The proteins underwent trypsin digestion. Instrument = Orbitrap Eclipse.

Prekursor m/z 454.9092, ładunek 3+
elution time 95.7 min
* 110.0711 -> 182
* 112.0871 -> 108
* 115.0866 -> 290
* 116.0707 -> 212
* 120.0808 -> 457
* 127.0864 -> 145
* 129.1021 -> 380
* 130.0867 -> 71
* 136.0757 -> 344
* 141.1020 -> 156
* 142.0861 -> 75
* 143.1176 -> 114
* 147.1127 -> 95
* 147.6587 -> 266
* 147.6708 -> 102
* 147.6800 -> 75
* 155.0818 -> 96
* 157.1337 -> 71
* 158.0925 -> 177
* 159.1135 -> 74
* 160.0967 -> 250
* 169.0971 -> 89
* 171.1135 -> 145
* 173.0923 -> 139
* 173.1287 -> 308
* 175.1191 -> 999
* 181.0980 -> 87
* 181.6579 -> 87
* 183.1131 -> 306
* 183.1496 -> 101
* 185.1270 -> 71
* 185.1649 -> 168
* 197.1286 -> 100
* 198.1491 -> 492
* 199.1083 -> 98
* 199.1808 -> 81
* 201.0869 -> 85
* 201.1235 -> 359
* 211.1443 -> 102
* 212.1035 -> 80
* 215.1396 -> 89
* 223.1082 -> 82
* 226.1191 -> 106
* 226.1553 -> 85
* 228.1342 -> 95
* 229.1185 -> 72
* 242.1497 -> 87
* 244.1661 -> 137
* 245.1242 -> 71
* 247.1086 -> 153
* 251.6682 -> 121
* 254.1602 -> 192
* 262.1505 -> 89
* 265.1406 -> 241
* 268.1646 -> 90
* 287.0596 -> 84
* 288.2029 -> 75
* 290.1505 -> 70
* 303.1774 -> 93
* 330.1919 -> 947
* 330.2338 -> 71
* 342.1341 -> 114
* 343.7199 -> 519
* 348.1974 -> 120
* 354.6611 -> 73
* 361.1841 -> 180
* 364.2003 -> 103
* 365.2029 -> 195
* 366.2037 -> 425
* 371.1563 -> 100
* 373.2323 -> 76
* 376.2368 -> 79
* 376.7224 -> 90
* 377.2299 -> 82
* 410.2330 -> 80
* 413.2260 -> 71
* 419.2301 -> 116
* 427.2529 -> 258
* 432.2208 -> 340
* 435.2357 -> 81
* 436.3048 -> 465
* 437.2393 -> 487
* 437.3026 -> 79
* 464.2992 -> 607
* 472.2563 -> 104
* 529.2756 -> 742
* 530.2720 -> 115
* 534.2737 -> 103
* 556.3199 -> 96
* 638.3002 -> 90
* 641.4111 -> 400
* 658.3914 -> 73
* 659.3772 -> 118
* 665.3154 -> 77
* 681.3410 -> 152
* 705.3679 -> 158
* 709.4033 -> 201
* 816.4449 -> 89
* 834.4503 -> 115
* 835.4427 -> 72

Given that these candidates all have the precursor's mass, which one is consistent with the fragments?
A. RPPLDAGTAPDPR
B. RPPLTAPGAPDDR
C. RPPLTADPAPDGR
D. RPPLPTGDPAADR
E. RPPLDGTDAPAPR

D, namely RPPLPTGDPAADR. b and y ions matched: 3 for A, 4 for B, 3 for C, 10 for D and 3 for E.

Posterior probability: 99%
Labelled peaks: Imm-R-NH3 = 112.0871, y1-NH3 = 158.0925, y1 = 175.1191, y3++ = 181.0980, b2 = 254.1602, y5++ = 265.1406, y2 = 290.1505, y3 = 361.1841, int(PTGD) = 371.1563, y4 = 432.2208, a4 = 436.3048, b4 = 464.2992, y5 = 529.2756, b8-H2O = 816.4449, b8 = 834.4503